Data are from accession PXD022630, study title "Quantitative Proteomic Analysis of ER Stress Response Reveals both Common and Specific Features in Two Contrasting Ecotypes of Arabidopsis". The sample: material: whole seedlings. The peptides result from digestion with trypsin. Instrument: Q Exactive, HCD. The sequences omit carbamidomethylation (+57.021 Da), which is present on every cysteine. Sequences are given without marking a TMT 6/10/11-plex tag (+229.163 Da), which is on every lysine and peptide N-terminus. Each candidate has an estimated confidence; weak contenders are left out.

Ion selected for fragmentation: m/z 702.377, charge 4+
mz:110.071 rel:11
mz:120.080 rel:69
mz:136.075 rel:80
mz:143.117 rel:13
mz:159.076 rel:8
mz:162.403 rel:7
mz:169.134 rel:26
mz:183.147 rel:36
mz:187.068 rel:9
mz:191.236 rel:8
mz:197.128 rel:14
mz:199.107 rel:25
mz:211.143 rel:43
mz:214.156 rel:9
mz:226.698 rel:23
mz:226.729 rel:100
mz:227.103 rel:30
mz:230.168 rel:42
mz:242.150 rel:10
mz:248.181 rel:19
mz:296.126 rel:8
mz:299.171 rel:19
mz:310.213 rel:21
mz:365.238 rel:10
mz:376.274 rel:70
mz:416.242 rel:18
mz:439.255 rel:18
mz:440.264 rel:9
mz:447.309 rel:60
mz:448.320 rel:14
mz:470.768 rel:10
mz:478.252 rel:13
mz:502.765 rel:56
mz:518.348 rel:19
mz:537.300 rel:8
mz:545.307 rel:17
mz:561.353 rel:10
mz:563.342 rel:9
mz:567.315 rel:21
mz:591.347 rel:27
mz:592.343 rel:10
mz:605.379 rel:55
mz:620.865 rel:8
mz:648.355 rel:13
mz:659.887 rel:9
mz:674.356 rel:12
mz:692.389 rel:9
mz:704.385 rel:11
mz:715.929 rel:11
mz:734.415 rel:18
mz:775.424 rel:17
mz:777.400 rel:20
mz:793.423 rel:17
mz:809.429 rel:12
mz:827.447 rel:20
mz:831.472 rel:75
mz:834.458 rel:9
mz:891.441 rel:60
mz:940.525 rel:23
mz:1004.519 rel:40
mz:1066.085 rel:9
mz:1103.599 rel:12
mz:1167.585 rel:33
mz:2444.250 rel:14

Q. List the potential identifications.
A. TM(+15.99)LGENLYPLVEQLEPESAAK [0.99]

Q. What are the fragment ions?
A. immonium Y at 136.075, y6 at 831.472, y1 at 376.274, y2 at 447.309, b6 at 891.441, y4 at 605.379, int. PL at 211.143, whole tag at 230.168, b7 at 1004.519, int. PL-CO at 183.147, b8 at 1167.585, int. EP at 227.103, int. EP-CO at 199.107, b7-CH4SO at 940.525, int. PLVEQ at 567.315, int. PLV at 310.213, b5 at 777.400, b6-CH4SO at 827.447, y3 at 518.348, int. PLVE at 439.255, y5 at 734.415, y6++ at 416.242, y2 M+1 at 448.320, b4 at 648.355, b2 at 478.252, b8-CH4SO at 1103.599, int. QL at 242.150, int. PLVE M+1 at 440.264, int. GE at 187.068, int. QL-CO at 214.156, a3 at 563.342, y8++ at 537.300, int. SA at 159.076

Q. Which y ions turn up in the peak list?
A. y1, y2, y3, y4, y5, y6 and y8.

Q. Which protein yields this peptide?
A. Polyadenylate-binding protein 8 (PAB8, Q9FXA2), residues 591 to 611 (not unique: other genes encoding it, 3).

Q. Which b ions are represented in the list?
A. b2, b4, b5, b6, b7 and b8.